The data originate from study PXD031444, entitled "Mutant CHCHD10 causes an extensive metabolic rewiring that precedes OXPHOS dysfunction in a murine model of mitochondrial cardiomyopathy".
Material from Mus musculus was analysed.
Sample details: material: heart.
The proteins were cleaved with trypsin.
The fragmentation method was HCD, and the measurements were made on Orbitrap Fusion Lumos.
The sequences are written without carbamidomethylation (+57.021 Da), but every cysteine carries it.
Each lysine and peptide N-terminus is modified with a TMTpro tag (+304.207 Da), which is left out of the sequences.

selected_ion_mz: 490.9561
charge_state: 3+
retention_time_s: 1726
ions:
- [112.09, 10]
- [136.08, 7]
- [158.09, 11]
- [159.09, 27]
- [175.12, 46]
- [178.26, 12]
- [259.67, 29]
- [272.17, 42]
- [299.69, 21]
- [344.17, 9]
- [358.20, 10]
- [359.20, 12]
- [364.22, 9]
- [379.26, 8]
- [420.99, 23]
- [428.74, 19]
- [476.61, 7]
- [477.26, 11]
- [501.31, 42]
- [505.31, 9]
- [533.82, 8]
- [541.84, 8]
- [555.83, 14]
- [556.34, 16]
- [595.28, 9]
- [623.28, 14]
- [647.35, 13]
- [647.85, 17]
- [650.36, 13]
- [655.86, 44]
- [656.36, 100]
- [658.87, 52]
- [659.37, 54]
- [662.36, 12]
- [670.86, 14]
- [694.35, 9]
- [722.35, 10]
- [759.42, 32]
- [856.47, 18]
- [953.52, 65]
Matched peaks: {"175.12": "y1", "662.36": "y5", "759.42": "y6", "856.47": "y7", "428.74": "y7²⁺", "953.52": "y8", "477.26": "y8²⁺", "259.67": "b2²⁺", "505.31": "b7²⁺", "555.83": "b8²⁺", "158.09": "y1-NH3", "344.17": "y2-NH3", "501.31": "b2-NH3", "299.69": "b3-NH3²⁺", "112.09": "immonium R-NH3", "159.09": "immonium W", "556.34": "b8²⁺+i"}
Sequence: GRPPPTVTWR (confidence 99%)
Calculated mass: 1469.8428 Da; Share of listed intensity explained: 44%; Species: Mus musculus; Stretches of unproven order: G1-R2, T6-V7